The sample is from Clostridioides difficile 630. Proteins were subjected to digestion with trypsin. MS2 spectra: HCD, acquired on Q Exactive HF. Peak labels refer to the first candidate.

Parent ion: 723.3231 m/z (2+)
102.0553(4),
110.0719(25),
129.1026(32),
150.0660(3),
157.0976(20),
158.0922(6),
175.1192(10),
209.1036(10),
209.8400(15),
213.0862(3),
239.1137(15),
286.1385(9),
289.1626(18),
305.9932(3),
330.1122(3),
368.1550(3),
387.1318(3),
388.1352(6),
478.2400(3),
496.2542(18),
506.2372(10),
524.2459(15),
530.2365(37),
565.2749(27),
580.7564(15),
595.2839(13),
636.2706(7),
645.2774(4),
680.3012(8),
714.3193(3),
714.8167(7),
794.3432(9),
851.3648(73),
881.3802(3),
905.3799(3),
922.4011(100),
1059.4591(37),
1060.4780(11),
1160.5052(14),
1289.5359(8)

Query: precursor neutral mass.
By the relation M = (m/z − 1.00728) × 2, M is 1444.632 Da.

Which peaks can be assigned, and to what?
| m/z | ion |
|---|---|
| 175.1192 | y1 +R |
| 289.1626 | y3 +GG |
| 565.2749 | y5 +FE |
| 680.3012 | y6 +D |
| 794.3432 | y7 +N |
| 851.3648 | y8 +G |
| 922.4011 | y9 +A |
| 1059.4591 | y10 +H |
| 530.2365 | y10^2 |
| 1160.5052 | y11 +T |
| 580.7564 | y11^2 |
| 1289.5359 | y12 +E |
| 645.2774 | y12^2 |
| 157.0976 | b2 +GV |
| 286.1385 | b3 +E |
| 524.2459 | b5 +TH |
| 595.2839 | b6 +A |
| 881.3802 | b9 +GND |
| 636.2706 | b13^2 |
| 158.0922 | y1-NH3 |
| 905.3799 | y9-NH3 |
| 506.2372 | b5-H2O |
| 129.1026 | a2 |
| 496.2542 | a5 |
| 714.3193 | precursor-H2O^2 |
| 714.8167 | precursor-NH3^2 |
| 209.1036 | int(HA) |
| 239.1137 | int(TH) |
| 368.1550 | int(ETH) |
| 102.0553 | immonium E |
| 110.0719 | immonium H |

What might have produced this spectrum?
GVETHAGNDFEGGR 99%

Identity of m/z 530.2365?
m/z 530.2365: y10^2, the last 10 residues (HAGNDFEGGR), charge 2+.

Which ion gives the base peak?
The peak at m/z 922.4011 is y9: the last 9 residues (AGNDFEGGR), charge 1+.